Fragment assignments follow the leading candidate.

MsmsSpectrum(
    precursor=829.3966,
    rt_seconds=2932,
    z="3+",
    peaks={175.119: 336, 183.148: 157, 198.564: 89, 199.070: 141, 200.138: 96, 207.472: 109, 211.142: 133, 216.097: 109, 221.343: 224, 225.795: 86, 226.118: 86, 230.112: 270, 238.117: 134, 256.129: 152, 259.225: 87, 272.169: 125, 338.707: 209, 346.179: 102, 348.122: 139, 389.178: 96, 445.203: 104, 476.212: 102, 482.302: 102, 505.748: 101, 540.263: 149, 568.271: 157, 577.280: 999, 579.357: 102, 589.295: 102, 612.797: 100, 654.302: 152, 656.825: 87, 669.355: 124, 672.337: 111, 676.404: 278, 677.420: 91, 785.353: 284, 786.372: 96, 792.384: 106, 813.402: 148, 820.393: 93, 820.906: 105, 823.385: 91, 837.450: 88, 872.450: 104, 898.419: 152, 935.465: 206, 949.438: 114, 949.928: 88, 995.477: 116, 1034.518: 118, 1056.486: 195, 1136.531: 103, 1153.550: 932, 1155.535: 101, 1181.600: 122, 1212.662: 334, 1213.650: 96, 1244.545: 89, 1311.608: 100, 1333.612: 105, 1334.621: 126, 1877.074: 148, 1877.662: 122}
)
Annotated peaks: y1 175.119, y4 346.179, y6 540.263, y7 654.302, y8 785.353, y9 898.419, y11 1056.486, y12 1153.550, y12²⁺ 577.280, y13²⁺ 612.797, y14 1311.608, y20²⁺ 949.438, b2 211.142, b5 589.295, b8 872.450, b13 1333.612, y12-NH3 1136.531, y12-H2O²⁺ 568.271, a2 183.148, prec-H2O³⁺ 823.385, int QS 216.097, int APG 226.118, int SAP-H2O 238.117, int SAP 256.129, int PYQ 389.178, int PYQS 476.212, b13+i 1334.621
First choice: IPYQSPVSSSESAPGTIMNGHGGGR (confidence 0.99)
Modified residues: none; Calculated monoisotopic mass: 2485.1656 Da; Bonds covered: 13 of 24; Protein match: Ubiquitin-associated protein 2 (UBAP2, Q5T6F2); Residues: 626-650; Residues the ladder does not order: I1-P2, Y3-S5, P6-S8, S9-E11, G15-T16, G20-H21

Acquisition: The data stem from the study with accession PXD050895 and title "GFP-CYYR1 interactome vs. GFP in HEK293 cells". Material from Homo sapiens was analysed. Proteins were cut into peptides with trypsin. Fragmentation was carried out by HCD, with Q Exactive HF-X as the instrument.